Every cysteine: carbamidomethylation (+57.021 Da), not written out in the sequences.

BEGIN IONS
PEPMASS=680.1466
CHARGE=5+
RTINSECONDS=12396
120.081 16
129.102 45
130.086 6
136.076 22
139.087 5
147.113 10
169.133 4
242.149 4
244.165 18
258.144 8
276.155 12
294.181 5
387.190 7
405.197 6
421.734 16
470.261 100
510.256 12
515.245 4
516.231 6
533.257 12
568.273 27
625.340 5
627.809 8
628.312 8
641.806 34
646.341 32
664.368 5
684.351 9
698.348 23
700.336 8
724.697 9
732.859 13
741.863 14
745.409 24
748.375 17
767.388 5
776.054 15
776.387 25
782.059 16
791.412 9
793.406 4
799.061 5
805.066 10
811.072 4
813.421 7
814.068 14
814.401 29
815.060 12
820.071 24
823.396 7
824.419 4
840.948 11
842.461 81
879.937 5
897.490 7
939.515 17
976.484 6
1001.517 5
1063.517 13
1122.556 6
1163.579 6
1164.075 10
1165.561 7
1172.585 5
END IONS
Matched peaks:
y1 +K	147.113
y2 +E	276.155
y3 +E	405.197
y4 +Q	533.257
y5 +I	646.341
y6 +V	745.409
y7 +P	842.461
y7 2+	421.734
y8 +P	939.515
y8 2+	470.261
y17 2+	1001.517
b10 2+	568.273
b11 2+ +F	641.806
b12 2+ +I	698.348
b13 2+ +S	741.863
b14 2+ +Y	823.396
b15 2+ +L	879.937
b18 3+ +QRE	724.697
b19 3+ +A	748.375
b20 2+ +T	1172.585
b20 3+	782.059
b21 3+ +N	820.071
y1-H2O	129.102
y1-NH3	130.086
y2-H2O	258.144
y3-H2O	387.190
y4-H2O	515.245
y4-NH3	516.231
b13-H2O 2+	732.859
b20-H2O 2+	1163.579
b20-NH3 2+	1164.075
internal-LQ	242.149
internal-PPV	294.181
internal-PPVIQE	664.368
imm. F	120.081
imm. Y	136.076
Suggested sequence: KYEGGRELSDFISYLQREATNPPVIQEEK
P(correct): 99%
Mods: none
Formula: C150H234N40O50
Theoretical neutral mass: 3395.6997 Da
Explained intensity: 71%
Bond coverage: 17 of 28
Source protein: Protein disulfide-isomerase A3 (PDIA3, P30101)
Protein's organism: Homo sapiens

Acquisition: The sample was prepared from Homo sapiens. Sample conditions: method: Q Exactive, LC-MS/MS. The enzyme used for digestion was trypsin. Note that fragmentation was by HCD.